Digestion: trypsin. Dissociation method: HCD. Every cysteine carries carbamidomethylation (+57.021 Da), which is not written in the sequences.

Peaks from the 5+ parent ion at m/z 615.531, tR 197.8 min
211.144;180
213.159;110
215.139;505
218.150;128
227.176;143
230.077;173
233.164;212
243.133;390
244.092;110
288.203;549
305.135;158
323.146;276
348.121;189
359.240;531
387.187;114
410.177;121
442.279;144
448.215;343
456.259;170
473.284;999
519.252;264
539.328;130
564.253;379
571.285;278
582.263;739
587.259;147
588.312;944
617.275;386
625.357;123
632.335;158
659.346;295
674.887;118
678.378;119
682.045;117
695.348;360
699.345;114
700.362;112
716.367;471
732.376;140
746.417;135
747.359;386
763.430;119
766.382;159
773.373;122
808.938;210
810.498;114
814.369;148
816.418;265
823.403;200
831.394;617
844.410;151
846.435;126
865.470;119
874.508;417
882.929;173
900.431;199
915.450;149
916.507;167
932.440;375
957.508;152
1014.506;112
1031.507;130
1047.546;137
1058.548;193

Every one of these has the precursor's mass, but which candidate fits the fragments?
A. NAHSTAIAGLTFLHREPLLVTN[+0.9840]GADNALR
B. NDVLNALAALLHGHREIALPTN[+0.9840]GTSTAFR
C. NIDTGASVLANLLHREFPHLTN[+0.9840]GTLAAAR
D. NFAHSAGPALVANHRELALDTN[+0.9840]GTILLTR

A, that is, NAHSTAIAGLTFLHREPLLVTN[+0.9840]GADNALR. Matches (b and y ions) = 15 for A, 1 for B, 0 for C and 0 for D.

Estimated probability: 99%
Peak assignments:
* 211.144 = int. PL
* 213.159 = int. LV
* 215.139 = int. LT
* 227.176 = int. LL
* 230.077 = int. DN
* 244.092 = int. N[+0.9840]GA
* 288.203 = y2
* 305.135 = b3-H2O
* 323.146 = b3
* 359.240 = y3
* 410.177 = b4
* 456.259 = y4-NH3
* 473.284 = y4
* 564.253 = b6-H2O
* 571.285 = y5-NH3
* 582.263 = b6
* 588.312 = y5
* 659.346 = y6
* 695.348 = b7
* 699.345 = y7-NH3
* 716.367 = y7
* 766.382 = b8
* 814.369 = y8-NH3
* 823.403 = b9
* 831.394 = y8
* 932.440 = y9
* 1031.507 = y10